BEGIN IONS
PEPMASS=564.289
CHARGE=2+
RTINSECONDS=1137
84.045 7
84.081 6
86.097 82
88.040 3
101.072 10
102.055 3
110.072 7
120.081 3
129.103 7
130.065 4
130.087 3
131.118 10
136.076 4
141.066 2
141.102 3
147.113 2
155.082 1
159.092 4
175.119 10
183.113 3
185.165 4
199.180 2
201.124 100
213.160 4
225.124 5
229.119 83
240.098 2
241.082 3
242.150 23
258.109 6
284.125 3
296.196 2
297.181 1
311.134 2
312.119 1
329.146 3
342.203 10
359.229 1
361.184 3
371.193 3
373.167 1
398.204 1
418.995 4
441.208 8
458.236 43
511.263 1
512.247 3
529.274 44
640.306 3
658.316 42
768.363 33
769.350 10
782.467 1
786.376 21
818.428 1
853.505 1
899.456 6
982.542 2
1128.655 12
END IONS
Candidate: DLLQEAPGER [high]
PTMs: none
Calculated monoisotopic mass: 1126.5619 Da
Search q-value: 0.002
Fragment matches: 201.124 is a2, 229.119 is b2, 86.097 is immonium L/I, 529.274 is y5, 458.236 is y4, 658.316 is y6, 768.363 is y7-H2O, 242.150 is internal LQ, 786.376 is y7, 175.119 is y1, 769.350 is y7-NH3, 342.203 is b3, 101.072 is immonium Q, 441.208 is y4-NH3, 84.045 is immonium E-H2O, 899.456 is y8, 258.109 is internal QE, 371.193 is internal LQE, 88.040 is a1, 284.125 is internal PGE, 640.306 is y6-H2O, 329.146 is internal QEA, 512.247 is y5-NH3, 102.055 is immonium E, 361.184 is y3, 240.098 is internal QE-H2O, 311.134 is internal QEA-H2O, 155.082 is internal PG, 511.263 is y5-H2O

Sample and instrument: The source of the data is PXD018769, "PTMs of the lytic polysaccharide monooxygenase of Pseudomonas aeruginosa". The origin of the sample is Pseudomonas aeruginosa. Experimental condition: material: purified CbpD protein. Peptides were produced with trypsin as the protease. The peptides were measured on Q Exactive.